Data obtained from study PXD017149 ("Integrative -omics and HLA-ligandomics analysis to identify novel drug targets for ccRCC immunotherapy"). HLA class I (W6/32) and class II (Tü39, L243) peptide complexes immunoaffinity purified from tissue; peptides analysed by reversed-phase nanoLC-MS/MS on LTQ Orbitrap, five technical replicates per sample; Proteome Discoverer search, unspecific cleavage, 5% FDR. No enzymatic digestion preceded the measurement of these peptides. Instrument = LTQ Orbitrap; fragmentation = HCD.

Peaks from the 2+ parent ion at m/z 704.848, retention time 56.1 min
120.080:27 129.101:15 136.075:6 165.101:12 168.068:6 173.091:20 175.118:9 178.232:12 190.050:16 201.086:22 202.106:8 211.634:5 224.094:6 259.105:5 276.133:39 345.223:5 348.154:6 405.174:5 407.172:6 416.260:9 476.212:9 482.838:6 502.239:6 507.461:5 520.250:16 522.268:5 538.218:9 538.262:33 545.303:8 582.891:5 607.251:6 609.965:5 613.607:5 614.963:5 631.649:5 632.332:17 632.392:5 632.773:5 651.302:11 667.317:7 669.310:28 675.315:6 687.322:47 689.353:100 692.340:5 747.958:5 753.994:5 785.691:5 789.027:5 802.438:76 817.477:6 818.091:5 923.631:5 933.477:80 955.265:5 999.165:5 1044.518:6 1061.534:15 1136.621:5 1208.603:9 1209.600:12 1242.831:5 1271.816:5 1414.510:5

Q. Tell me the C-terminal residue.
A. It is arginine (R).

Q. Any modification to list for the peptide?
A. No, none to report.

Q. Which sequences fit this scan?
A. AEFQMLGSEAAVR, 99%

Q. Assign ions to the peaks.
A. imm. F 120.080 | a2 173.091 | y1 175.118 | b2 201.086 | int FQ 276.133 | y3 345.223 | b3 348.154 | int EFQ 405.174 | int FQM 407.172 | y4 416.260 | b4 476.212 | int FQML 520.250 | y10-H2O++ 522.268 | y5 545.303 | b5 607.251 | y6 632.332 | y7 689.353 | y8 802.438 | y9 933.477 | y10 1061.534 | y11 1208.603 | y11 iso1 1209.600

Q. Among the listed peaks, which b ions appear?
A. b2, b3, b4 and b5.

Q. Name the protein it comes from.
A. Disintegrin and metalloproteinase domain-containing protein 8 (ADAM8, P78325), residues 211 to 223.

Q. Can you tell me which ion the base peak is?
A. m/z 689.353 corresponds to y7, i.e. the last 7 residues (GSEAAVR), charge 1+.

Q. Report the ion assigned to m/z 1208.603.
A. The ion at m/z 1208.603 is y11, corresponding to the last 11 residues (FQMLGSEAAVR), charge 1+.